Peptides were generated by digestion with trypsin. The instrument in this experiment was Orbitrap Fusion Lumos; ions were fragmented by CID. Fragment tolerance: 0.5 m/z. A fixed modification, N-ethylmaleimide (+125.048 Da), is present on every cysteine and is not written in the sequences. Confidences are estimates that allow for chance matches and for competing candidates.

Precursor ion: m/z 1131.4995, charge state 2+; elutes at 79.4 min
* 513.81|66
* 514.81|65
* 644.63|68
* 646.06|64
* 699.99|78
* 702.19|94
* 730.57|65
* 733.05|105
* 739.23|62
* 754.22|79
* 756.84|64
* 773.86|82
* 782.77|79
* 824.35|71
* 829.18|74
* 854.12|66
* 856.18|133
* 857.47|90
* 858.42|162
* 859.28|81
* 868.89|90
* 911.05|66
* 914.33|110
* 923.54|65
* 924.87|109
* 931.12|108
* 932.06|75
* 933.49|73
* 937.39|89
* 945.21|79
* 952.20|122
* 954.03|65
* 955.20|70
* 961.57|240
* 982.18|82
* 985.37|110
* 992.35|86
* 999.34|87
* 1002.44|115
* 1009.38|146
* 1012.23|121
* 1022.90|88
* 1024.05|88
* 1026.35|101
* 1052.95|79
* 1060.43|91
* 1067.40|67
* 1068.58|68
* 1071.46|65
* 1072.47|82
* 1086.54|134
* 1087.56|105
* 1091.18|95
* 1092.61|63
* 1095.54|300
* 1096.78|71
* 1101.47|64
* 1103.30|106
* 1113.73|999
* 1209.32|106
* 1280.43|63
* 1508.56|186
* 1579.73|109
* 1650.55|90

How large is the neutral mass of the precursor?
2260.984 Da, i.e. (m/z − 1.00728) × 2.

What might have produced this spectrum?
  GYEVYAACANTGGFSEEQLK 0.99

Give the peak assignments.
646.06 → y5
733.05 → y6
754.22 → b7
937.39 → y8
982.18 → b8
1095.54 → y10
1209.32 → y11
1280.43 → y12
1508.56 → y13
1579.73 → y14
1650.55 → y15

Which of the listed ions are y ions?
y5, y6, y8, y10, y11, y12, y13, y14 and y15.